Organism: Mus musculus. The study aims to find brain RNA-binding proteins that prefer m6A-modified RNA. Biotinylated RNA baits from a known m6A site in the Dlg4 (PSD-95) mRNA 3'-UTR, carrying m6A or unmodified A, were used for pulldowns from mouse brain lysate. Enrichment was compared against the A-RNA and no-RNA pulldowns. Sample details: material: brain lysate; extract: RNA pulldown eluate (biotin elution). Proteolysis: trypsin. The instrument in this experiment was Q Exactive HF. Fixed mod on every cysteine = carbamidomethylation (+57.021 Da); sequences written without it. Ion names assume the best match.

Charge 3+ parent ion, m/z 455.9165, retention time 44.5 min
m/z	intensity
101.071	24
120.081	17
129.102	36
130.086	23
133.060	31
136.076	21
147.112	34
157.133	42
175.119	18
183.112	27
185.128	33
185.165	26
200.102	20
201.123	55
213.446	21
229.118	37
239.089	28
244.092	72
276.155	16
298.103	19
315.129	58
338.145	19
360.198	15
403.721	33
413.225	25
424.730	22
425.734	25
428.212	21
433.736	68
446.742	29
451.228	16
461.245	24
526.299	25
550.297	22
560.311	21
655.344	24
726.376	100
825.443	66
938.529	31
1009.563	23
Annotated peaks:
y1	147.112
y2	276.155
y4	526.299
y5	655.344
y6	726.376
y7	825.443
y7(2+)	413.225
y8	938.529
y9	1009.563
b2	229.118
b4	428.212
y1-H2O	129.102
y1-NH3	130.086
y10-H2O(2+)	560.311
a2	201.123
internal DQA	315.129
internal AEH	338.145
internal AEHI	451.228
immonium Q	101.071
Putative peptide: LDQALVAEHIEK (prob. 99%)
Calculated monoisotopic mass: 1364.7300 Da
Bonds covered: 9 of 11
Stretches of unproven order: L1-D2, H9-I10